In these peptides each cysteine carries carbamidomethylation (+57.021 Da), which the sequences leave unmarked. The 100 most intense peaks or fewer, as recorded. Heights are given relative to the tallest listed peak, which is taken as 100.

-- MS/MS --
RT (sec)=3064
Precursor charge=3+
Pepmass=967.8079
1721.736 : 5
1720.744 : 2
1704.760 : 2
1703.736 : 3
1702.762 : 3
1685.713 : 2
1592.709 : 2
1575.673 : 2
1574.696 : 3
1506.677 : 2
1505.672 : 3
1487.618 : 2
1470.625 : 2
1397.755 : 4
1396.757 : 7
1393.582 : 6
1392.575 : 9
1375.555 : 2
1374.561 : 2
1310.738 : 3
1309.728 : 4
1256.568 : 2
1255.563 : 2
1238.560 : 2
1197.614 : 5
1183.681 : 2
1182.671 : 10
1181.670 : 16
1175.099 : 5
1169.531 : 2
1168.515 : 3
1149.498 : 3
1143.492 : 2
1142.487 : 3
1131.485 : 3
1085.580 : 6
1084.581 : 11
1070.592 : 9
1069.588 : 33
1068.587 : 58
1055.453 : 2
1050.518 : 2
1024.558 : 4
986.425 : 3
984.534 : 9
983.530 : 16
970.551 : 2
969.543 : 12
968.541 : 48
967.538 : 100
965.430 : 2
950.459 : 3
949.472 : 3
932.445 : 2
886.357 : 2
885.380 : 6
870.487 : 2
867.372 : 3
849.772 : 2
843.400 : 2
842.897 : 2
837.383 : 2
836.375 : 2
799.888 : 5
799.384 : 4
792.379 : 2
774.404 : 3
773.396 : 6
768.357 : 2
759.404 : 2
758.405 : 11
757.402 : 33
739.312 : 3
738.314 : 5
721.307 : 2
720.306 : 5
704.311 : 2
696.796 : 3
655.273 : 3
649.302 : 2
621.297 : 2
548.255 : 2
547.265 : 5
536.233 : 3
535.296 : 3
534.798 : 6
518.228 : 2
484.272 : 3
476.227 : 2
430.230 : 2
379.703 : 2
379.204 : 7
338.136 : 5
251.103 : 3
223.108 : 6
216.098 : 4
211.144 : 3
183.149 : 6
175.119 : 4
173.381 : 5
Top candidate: SYSPTW(ox)FTYNELSQITPLPIAWDR
Est. probability: 0.90
Calculated monoisotopic mass: 2900.4021 Da
Matched intensity: 53%
Bond coverage: 18 of 23
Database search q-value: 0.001
Taxon: Ferrimicrobium acidiphilum
Observed mass: 2900.402 Da
Annotation: 175.119 (y1) | 476.227 (y3) | 547.265 (y4) | 757.402 (y6) | 379.204 (y6++) | 870.487 (y7) | 484.272 (y8++) | 1068.587 (y9) | 534.798 (y9++) | 1181.670 (y10) | 1309.728 (y11) | 1396.757 (y12) | 251.103 (b2) | 338.136 (b3) | 536.233 (b5) | 738.314 (b6) | 885.380 (b7) | 986.425 (b8) | 1149.498 (b9) | 1392.575 (b11) | 1505.672 (b12) | 1592.709 (b13) | 1720.744 (b14) | 1175.099 (y19-NH3++) | 518.228 (b5-H2O) | 720.306 (b6-H2O) | 867.372 (b7-H2O) | 1131.485 (b9-H2O) | 1374.561 (b11-H2O) | 1375.555 (b11-NH3) | 1574.696 (b13-H2O) | 1575.673 (b13-NH3) | 1702.762 (b14-H2O) | 1703.736 (b14-NH3) | 223.108 (a2) | 183.149 (PL-CO internal) | 211.144 (PL internal) | 216.098 (SQ internal) | 430.230 (SQIT internal) | 548.255 (PTW(ox)F internal) | 649.302 (PTW(ox)FT internal) | 379.703 (y6++ isotope) | 535.296 (y9++ isotope) | 721.307 (b6-H2O isotope) | 739.312 (b6 isotope) | 758.405 (y6 isotope) | 759.404 (y6 2nd isotope) | 1069.588 (y9 isotope) | 1070.592 (y9 2nd isotope) | 1182.671 (y10 isotope) | 1183.681 (y10 2nd isotope) | 1310.738 (y11 isotope) | 1393.582 (b11 isotope) | 1397.755 (y12 isotope) | 1506.677 (b12 isotope)

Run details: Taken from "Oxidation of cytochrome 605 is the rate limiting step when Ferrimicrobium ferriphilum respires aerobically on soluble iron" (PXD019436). Sample from Ferrimicrobium acidiphilum DSM 19497. The sample: strain: DSM 19497; material: cells. Proteolysis: trypsin. The mass spectrometer used was Orbitrap Fusion, with HCD as the fragmentation method.